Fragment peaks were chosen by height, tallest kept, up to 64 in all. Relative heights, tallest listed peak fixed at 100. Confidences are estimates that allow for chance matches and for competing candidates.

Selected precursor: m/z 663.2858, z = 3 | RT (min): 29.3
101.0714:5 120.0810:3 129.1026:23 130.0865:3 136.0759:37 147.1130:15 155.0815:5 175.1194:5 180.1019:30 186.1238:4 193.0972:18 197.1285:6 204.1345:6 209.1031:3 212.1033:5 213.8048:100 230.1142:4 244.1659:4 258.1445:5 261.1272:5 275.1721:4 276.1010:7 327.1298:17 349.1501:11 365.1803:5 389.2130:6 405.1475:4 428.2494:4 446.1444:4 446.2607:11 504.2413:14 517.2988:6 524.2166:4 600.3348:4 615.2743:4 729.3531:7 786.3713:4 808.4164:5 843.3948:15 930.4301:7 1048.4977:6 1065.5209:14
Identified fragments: 147.1130: y1; 204.1345: y2; 275.1721: y3; 389.2130: y5; 504.2413: y6; 729.3531: y8; 365.1803: y8++; 786.3713: y9; 843.3948: y10; 930.4301: y11; 349.1501: b3; 129.1026: y1-H2O; 130.0865: y1-NH3; 186.1238: y2-H2O; 258.1445: y3-NH3; 615.2743: y7-NH3; 193.0972: a2; 212.1033: int(PGG); 327.1298: int(PGGD); 101.0714: immonium Q; 136.0759: immonium Y
Peptide: GYQGYPGGDYSGGPQDGGAGK - 99%
Modifications: none
Elemental formula: C85H118N24O32
Calculated monoisotopic mass: 1986.8344 Da
Bond coverage: 10 of 20
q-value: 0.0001
From protein: AT-rich interactive domain-containing protein 1A (ARID1A, O14497)
Position in protein: 307-327
Taxon: Homo sapiens
Precursor neutral mass: 1986.836 Da
Stretches of unproven order: G1-Q3, G4-Y10, P14-Q15

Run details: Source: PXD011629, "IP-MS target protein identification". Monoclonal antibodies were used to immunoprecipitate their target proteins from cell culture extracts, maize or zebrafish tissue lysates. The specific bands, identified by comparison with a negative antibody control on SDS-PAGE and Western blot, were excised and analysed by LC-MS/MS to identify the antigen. Sample conditions: material: SDS-PAGE gel band of immunoprecipitate; treatment: immunoprecipitation with monoclonal antibody; extract: antibody pull-down, in-gel digest. The protease here was trypsin. The peptide ions were fragmented by HCD.